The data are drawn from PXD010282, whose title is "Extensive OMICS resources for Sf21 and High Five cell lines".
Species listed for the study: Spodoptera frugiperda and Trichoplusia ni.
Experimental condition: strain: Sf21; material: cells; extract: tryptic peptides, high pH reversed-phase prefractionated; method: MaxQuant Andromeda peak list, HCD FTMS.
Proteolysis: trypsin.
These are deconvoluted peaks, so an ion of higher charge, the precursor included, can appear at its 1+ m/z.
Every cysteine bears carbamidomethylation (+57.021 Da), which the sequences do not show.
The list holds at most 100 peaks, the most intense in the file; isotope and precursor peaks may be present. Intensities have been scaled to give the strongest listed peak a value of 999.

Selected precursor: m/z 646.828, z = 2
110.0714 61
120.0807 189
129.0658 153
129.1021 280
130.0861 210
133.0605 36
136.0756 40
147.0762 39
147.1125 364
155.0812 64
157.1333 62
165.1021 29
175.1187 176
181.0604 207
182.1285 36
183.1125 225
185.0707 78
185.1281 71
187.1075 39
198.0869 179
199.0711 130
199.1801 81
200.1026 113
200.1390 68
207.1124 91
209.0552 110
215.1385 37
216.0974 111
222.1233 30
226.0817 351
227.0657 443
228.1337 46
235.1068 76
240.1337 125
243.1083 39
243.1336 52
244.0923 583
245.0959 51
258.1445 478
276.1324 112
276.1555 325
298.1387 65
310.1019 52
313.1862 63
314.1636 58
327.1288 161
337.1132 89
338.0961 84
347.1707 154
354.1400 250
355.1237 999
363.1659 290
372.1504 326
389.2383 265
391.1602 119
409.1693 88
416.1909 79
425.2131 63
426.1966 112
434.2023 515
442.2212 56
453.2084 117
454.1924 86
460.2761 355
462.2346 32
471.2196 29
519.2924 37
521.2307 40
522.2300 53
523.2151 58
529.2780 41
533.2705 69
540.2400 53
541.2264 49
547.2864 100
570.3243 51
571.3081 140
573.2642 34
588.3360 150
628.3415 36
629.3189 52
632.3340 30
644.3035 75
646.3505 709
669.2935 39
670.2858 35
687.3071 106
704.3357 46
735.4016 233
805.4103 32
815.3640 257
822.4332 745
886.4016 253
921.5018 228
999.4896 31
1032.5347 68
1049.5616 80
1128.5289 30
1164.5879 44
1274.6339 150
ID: QDQVSFQAIEK [almost certain]
Calculated mass: 1291.6408 Da | Intensity explained: 70% | Order taken from the database: none
Explained peaks: 120.0807 immonium F | 129.1021 y1-H2O | 130.0861 y1-NH3 | 147.1125 y1 | 157.1333 int. AI-CO | 185.1281 int. AI | 187.1075 int. VS | 200.1026 int. QA | 200.1390 int. QV-CO | 207.1124 int. SF-CO | 215.1385 int. IE-CO | 216.0974 a2 | 226.0817 b2-H2O | 227.0657 b2-NH3 | 228.1337 int. QV | 235.1068 int. SF | 243.1336 int. IE | 244.0923 b2 | 245.0959 b2 isotope | 258.1445 y2-H2O | 276.1324 int. FQ | 276.1555 y2 | 313.1862 int. QAI | 347.1707 int. FQA | 354.1400 b3-H2O | 355.1237 b3-NH3 | 363.1659 int. SFQ | 372.1504 b3 | 389.2383 y3 | 434.2023 int. SFQA | 453.2084 b4-H2O | 454.1924 b4-NH3 | 460.2761 y4 | 462.2346 int. QVSF | 471.2196 b4 | 540.2400 b5-H2O | 541.2264 b5-NH3 | 570.3243 y5-H2O | 571.3081 y5-NH3 | 588.3360 y5 | 687.3071 b6-H2O | 735.4016 y6 | 805.4103 y7-NH3 | 815.3640 b7-H2O | 822.4332 y7 | 886.4016 b8-H2O | 921.5018 y8 | 999.4896 b9-H2O | 1032.5347 y9-NH3 | 1049.5616 y9 | 1128.5289 b10-H2O | 1164.5879 y10